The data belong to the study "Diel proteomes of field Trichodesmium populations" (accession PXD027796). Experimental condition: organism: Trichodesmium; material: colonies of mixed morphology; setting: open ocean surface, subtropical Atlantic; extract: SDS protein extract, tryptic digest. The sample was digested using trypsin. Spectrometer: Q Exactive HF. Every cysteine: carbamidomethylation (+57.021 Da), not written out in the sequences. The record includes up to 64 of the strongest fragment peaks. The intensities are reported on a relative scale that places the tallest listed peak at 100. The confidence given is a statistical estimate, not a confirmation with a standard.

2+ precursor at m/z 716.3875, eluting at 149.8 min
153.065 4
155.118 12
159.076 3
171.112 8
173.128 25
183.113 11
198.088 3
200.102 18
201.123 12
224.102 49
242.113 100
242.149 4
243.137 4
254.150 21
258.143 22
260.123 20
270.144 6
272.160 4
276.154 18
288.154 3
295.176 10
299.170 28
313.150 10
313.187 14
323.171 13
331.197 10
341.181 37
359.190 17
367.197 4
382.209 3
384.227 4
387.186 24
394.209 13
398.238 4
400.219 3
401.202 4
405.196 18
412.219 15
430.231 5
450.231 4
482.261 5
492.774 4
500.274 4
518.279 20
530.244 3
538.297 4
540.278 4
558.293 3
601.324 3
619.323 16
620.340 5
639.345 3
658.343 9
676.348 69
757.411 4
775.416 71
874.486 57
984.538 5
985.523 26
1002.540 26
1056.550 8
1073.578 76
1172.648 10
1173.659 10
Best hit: ASTVAQVVGTLEEK
Assignment confidence: 99%
PTMs: none
Calculated monoisotopic mass: 1430.7617 Da
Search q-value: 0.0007
Residues whose order the peaks leave open: A1-S2, E13-K14
Matched peaks: 242.113 (b3-H2O), 1073.578 (y10), 775.416 (y7), 676.348 (y6), 874.486 (y8), 341.181 (b4-H2O), 299.170 (internal VAQ), 985.523 (y9-NH3), 1002.540 (y9), 173.128 (internal TV-CO), 387.186 (y3-H2O), 258.143 (y2-H2O), 254.150 (internal TVA-H2O), 260.123 (b3), 518.279 (y4), 276.154 (y2), 200.102 (internal AQ), 405.196 (y3), 359.190 (b4), 619.323 (y5), 412.219 (b5-H2O), 201.123 (internal TV), 183.113 (internal TV-H2O), 331.197 (a4), 1173.659 (y11 iso1), 1172.648 (y11), 658.343 (y6-H2O), 1056.550 (y10-NH3), 171.112 (internal VA), 270.144 (internal STV-H2O), 430.231 (b5), 984.538 (y9-H2O), 540.278 (b6-H2O), 492.774 (y9-H2O++), 401.202 (internal GTLE), 500.274 (y4-H2O), 757.411 (y7-H2O), 272.160 (internal TVA), 398.238 (internal VAQV), 400.219 (internal TVAQ), 288.154 (internal STV), 159.076 (b2), 639.345 (b7-H2O)